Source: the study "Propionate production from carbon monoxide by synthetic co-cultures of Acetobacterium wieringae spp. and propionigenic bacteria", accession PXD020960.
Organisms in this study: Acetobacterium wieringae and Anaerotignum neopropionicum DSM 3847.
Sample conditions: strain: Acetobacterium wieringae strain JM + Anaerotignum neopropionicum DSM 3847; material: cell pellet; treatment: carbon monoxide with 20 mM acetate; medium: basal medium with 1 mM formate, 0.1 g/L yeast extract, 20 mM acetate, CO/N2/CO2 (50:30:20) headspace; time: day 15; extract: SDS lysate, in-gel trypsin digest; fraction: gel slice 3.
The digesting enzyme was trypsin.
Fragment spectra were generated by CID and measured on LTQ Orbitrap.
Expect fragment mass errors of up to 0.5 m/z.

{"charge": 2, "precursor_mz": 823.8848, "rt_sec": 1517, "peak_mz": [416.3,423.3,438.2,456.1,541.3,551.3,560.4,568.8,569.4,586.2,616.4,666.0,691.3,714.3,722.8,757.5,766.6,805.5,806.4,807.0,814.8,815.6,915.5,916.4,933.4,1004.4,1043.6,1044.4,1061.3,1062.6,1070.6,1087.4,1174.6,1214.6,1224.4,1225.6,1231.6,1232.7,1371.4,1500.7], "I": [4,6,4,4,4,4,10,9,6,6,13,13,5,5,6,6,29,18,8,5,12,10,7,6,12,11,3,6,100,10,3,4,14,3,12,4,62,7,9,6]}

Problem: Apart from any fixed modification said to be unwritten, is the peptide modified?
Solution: No reportable modification.

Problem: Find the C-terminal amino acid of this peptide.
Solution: The residue is lysine (K).

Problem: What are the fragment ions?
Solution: y9 = 1061.3, y11 = 1231.6, y14++ = 766.6, y6 = 805.5, y10 = 1174.6, y12++ = 666.0, y11++ = 616.4, b12 = 1224.4, p-H2O++ = 814.8, y7 = 933.4, y8 = 1004.4, y4 = 560.4, b13 = 1371.4, y6 isotope = 806.4, y11 isotope = 1232.7, y7-H2O = 915.5, y13++ = 722.8, b6 = 586.2, b14 = 1500.7, y14-H2O++ = 757.5, y9-NH3 = 1044.4, y3 = 423.3, b6-NH3 = 569.4, b8 = 714.3, y5 = 691.3, b4 = 416.3, b5-NH3 = 456.1, b11 = 1087.4, y9-H2O = 1043.6, y11-NH3 = 1214.6, b11-NH3 = 1070.6

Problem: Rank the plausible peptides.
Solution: DSNVGIGAQNMHFEK, high, 99%

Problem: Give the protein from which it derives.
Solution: Triosephosphate isomerase (tpiA, A0ABY6HKB3, Acetobacterium wieringae), residues 55 to 69 (not unique: other genes encoding it, 1).

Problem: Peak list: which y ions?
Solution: y3, y4, y5, y6, y7, y8, y9, y10, y11, y12, y13 and y14.